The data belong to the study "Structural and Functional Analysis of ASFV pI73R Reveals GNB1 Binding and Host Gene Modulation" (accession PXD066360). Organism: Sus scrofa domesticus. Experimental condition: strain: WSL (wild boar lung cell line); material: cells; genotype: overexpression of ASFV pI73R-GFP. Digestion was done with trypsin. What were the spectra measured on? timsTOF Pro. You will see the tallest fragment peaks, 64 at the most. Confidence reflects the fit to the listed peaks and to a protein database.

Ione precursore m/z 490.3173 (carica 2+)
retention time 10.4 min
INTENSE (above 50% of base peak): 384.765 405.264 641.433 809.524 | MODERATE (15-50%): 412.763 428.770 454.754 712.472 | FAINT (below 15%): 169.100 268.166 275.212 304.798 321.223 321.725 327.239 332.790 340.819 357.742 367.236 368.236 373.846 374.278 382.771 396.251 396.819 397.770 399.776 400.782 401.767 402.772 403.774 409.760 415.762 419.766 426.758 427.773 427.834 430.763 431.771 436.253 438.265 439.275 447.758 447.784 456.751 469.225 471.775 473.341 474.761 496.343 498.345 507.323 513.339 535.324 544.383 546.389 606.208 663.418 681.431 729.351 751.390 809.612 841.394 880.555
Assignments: y2 (275.212), y3 (374.278), y4 (473.341), y5 (544.383), y6 (641.433), y6²⁺ (321.223), y7 (712.472), y8 (809.524), y8²⁺ (405.264), y9 (880.555), b3 (268.166), b5 (436.253), internal VVK (327.239), internal PAVV (367.236), internal PAPAVV (535.324)
Peptide: VAPAPAVVKK
Certainty: high, 99%
Other possibilities: none close
PTMs: none; Molecular formula: C46H82N12O11; Theoretical neutral mass: 978.6226 Da; Taxon: Sus scrofa; Precursor neutral mass: 978.620 Da; Order taken from the database: none